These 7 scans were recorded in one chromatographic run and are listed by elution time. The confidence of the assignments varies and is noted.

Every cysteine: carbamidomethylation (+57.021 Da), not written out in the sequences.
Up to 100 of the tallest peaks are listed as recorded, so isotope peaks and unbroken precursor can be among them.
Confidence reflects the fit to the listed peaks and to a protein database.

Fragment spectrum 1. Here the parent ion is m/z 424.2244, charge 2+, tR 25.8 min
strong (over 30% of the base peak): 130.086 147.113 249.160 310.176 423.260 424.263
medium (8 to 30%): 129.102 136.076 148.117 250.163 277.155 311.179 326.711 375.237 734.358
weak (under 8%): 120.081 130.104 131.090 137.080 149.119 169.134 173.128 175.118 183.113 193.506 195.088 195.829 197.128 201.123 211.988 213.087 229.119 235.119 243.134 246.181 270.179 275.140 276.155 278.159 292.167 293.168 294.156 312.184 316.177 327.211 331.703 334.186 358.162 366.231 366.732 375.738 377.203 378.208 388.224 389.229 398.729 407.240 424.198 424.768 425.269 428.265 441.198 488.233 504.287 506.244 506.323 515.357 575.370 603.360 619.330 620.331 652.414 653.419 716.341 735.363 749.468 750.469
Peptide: IDIETEK [0.95]
Theoretical neutral mass: 846.4335 Da
Order taken from the database: none
Peak identities: 147.113 (y1) | 130.086 (y1-17) | 129.102 (y1-18) | 148.117 (y1+i) | 734.358 (y6) | 619.330 (y5) | 735.363 (y6+i) | 201.123 (a2) | 377.203 (y3) | 229.119 (b2) | 130.104 (y1-18+i) | 506.244 (y4) | 620.331 (y5+i) | 276.155 (y2) | 131.090 (y1-17+i) | 488.233 (y4-18) | 716.341 (y6-18) | 378.208 (y3+i) | 358.162 (DIE internal) | 149.119 (y1+2i)

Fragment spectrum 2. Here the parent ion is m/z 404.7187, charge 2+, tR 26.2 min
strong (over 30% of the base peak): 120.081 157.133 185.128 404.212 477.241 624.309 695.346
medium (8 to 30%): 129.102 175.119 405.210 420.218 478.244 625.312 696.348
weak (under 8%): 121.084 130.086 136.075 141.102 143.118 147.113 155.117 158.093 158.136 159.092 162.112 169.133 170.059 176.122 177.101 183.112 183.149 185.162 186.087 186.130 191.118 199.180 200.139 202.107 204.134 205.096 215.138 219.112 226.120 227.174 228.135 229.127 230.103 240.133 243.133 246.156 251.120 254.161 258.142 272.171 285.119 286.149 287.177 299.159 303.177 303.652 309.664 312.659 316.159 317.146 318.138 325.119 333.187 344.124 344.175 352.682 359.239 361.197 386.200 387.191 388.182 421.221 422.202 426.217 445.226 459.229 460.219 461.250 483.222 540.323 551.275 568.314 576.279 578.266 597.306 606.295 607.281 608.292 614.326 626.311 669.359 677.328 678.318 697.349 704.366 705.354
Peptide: IAFGSSAR [0.98]
Theoretical neutral mass: 807.4239 Da
Order taken from the database: none
Peak identities: 624.309 (y6) | 695.346 (y7) | 120.081 (immonium F) | 477.241 (y5) | 157.133 (a2) | 185.128 (b2) | 175.119 (y1) | 625.312 (y6+i) | 696.348 (y7+i) | 420.218 (y4) | 478.244 (y5+i) | 176.122 (y1+i) | 191.118 (AF-28 internal) | 158.093 (y1-17) | 607.281 (y6-17) | 205.096 (FG internal) | 606.295 (y6-18) | 312.659 (y6^2) | 177.101 (FG-28 internal) | 421.221 (y4+i) | 697.349 (y7+2i) | 303.652 (y6-18^2) | 121.084 (immonium F+i) | 626.311 (y6+2i) | 186.130 (b2+i) | 459.229 (y5-18) | 333.187 (y3) | 246.156 (y2) | 158.136 (a2+i) | 316.159 (y3-17) | 219.112 (AF internal) | 460.219 (y5-17) | 229.127 (y2-17) | 678.318 (y7-17)

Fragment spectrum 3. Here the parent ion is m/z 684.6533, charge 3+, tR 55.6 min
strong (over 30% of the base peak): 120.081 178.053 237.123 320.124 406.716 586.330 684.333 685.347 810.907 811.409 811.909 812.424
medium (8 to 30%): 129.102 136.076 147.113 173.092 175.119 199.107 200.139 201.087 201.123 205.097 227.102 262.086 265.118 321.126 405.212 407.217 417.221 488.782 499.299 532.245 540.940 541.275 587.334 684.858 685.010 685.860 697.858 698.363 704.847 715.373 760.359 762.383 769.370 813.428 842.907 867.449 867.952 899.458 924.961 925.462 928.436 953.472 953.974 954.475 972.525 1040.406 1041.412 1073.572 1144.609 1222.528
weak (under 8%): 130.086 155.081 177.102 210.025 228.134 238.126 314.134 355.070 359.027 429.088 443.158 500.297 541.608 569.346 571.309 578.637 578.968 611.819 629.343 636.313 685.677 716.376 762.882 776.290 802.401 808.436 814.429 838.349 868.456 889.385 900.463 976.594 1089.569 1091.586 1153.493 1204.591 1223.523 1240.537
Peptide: not identified

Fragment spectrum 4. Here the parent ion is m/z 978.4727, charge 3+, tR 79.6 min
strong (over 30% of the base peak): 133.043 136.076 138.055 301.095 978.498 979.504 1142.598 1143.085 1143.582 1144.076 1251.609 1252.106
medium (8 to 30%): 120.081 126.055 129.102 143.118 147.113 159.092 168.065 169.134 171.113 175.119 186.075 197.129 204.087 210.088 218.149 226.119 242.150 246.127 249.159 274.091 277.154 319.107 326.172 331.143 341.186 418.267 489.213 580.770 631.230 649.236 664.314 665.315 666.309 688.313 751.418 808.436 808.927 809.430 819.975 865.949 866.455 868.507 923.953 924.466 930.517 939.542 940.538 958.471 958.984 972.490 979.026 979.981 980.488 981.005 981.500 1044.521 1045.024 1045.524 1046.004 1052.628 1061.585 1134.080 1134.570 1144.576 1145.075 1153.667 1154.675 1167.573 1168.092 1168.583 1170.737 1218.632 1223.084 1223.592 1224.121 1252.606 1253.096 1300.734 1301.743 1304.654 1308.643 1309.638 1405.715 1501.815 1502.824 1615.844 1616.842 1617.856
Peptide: no reliable match

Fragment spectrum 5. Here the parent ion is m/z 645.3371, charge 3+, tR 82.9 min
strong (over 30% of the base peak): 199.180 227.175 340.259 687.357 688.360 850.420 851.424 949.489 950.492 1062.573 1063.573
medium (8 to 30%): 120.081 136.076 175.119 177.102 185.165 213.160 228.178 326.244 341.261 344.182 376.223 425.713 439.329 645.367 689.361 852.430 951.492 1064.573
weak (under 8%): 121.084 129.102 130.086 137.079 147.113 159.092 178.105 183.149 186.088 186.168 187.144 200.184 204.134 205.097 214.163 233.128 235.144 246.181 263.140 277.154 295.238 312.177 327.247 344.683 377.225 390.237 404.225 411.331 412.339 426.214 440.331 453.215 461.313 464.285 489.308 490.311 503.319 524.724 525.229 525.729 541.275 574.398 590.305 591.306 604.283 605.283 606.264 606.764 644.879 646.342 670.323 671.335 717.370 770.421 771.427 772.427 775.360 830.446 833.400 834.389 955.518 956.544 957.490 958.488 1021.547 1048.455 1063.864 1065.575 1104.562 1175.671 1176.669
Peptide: not identified
Part of the spectrum fits: LLIVYPWTQR (2+, m/z 644.87): 175.119 (y1) | 227.175 (b2) | 340.259 (b3) | 404.225 (y3) | 439.329 (b4) | 590.305 (y4) | 687.357 (y5) | 850.420 (y6) | 949.489 (y7) | 1062.573 (y8)

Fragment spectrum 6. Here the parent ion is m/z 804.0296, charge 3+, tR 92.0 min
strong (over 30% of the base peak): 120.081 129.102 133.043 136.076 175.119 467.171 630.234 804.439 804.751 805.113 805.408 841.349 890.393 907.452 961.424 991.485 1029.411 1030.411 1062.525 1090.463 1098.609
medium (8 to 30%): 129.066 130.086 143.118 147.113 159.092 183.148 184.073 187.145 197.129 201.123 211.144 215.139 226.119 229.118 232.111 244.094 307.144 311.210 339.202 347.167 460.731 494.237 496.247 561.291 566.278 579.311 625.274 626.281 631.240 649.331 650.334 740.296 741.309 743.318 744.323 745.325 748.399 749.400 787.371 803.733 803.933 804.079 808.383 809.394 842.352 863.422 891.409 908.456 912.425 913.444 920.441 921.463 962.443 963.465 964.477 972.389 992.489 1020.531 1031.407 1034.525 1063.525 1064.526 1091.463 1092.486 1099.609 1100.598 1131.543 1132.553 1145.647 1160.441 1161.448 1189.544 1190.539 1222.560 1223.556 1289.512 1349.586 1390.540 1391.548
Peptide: not identified

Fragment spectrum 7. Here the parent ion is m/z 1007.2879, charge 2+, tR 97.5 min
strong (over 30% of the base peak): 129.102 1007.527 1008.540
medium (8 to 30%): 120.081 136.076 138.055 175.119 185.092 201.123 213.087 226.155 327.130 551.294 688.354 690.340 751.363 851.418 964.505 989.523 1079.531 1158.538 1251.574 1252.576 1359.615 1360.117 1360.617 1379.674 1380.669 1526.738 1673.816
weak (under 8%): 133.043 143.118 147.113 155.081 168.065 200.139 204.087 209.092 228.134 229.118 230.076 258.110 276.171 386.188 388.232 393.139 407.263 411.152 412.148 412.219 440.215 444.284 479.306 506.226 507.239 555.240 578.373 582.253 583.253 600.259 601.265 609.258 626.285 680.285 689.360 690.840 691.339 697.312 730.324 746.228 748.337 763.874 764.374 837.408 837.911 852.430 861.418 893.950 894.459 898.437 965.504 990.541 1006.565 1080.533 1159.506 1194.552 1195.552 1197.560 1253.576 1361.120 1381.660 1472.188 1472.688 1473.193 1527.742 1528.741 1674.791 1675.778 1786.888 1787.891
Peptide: not identified

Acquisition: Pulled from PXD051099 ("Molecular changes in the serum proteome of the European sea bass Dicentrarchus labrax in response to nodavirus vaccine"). Organism(s): Dicentrarchus labrax. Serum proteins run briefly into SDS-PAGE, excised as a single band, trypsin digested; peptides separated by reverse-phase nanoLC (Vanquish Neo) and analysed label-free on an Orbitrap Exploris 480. Conditions of this sample: material: blood serum. The protease here was trypsin. The peptides were measured on Orbitrap Exploris 480.